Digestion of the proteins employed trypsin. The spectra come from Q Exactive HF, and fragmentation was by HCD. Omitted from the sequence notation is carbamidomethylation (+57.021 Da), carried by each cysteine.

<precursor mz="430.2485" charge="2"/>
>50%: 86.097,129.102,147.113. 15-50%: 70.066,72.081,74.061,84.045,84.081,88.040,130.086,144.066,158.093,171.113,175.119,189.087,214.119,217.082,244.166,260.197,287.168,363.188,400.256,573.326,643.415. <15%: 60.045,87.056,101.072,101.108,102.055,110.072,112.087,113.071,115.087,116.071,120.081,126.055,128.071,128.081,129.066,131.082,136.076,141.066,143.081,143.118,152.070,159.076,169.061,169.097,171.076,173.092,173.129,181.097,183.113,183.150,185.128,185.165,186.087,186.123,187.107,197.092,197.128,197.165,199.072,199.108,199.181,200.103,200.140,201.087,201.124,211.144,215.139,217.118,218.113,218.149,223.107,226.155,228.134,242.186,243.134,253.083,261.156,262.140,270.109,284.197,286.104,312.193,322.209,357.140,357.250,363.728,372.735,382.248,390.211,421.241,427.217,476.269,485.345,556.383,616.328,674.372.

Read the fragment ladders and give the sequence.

The 2+ precursor ion, m/z 430.2485, has neutral mass 858.482 Da.

The y series is read from the C-terminus and starts from water plus a proton (19.018):
y1 147.113: +128.095 = K
y2 244.166: +97.053 = P
y3 357.250: +113.084 = L/I
y4 485.345: +128.095 = K
y5 556.383: +71.038 = A
y6 643.415: +87.032 = S
Between the last y ion and the whole peptide (MH+): 216.07 = a gap, perhaps D + T, or E + S

Series: b; read from: N-terminus; start: a proton (1.007):
b2 217.082: +216.075 = a gap, perhaps D + T, or E + S
b ion 616.328: +399.246 = residues not identified by this step
Step from the last b ion to MH+ less water: 225.15 = a gap, perhaps K + P

Result: (216.075 Da)SAKLPK, incomplete where a mass is shown. Mass does not tell L from I, so L stands for either.

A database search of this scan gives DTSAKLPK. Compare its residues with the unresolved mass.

Gap 216.075 -> DT (216.075)
Its calculated mass is 858.481 Da, and the precursor gives 858.482.

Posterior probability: 0.99
What each peak is: 147.113 is y1, 244.166 is y2, 357.250 is y3, 485.345 is y4, 556.383 is y5, 643.415 is y6, 322.209 is y6²⁺, 372.735 is y7²⁺, 217.082 is b2, 616.328 is b6, 129.102 is y1-H2O, 130.086 is y1-NH3, 226.155 is y2-H2O, 363.728 is y7-H2O²⁺, 199.072 is b2-H2O, 286.104 is b3-H2O, 357.140 is b4-H2O, 88.040 is a1, 189.087 is a2, 421.241 is parent-H2O²⁺, 400.256 is SAKL internal, 60.045 is imm. S, 70.066 is imm. P, 74.061 is imm. T, 84.081 is imm. K-NH3, 86.097 is imm. L/I, 101.108 is imm. K